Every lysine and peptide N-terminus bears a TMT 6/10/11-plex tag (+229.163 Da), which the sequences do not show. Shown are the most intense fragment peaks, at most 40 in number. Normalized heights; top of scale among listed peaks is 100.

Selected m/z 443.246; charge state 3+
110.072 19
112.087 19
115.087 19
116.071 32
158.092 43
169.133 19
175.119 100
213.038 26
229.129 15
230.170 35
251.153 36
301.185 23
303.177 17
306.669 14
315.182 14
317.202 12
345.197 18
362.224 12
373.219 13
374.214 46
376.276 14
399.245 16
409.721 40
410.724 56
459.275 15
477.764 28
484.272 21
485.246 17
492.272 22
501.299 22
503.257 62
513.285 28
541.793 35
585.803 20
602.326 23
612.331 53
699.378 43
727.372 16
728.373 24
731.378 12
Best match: DRQPVEAGAR
Estimated probability: 0.99
Molecular formula: C52[13C]4H95N18[15N]O18; Calculated monoisotopic mass: 1326.7207 Da; Explained intensity: 66%; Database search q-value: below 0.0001; Protein match: Obscurin (OBSCN, A0A9L0SKN7); Residues: 45-54; Neutral mass: 1326.716 Da
Annotation: 112.087 -> immonium R-NH3 | 158.092 -> y1-NH3 | 175.119 -> y1 | 229.129 -> y2-NH3 | 230.170 -> tag ion | 251.153 -> b2++ | 303.177 -> y3 | 306.669 -> b3-NH3++ | 315.182 -> b3++ | 317.202 -> a1 | 345.197 -> b1 | 374.214 -> y4 | 477.764 -> b6++ | 484.272 -> b2-NH3 | 485.246 -> y5-H2O | 492.272 -> y9++ | 501.299 -> b2 | 503.257 -> y5 | 513.285 -> b7++ | 541.793 -> b8++ | 602.326 -> y6 | 612.331 -> b3-NH3 | 699.378 -> y7

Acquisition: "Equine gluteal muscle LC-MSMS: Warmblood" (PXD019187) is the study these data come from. Sampled organism(s): Equus caballus. Sample details: strain: Warmblood; material: gluteus medius muscle; mixed groups: myofibrillar myopathy and control horses in one TMT10 set; extract: RIPA buffer protein extract, tryptic peptides. For digestion, trypsin was used. The mass spectrometer was Q Exactive HF.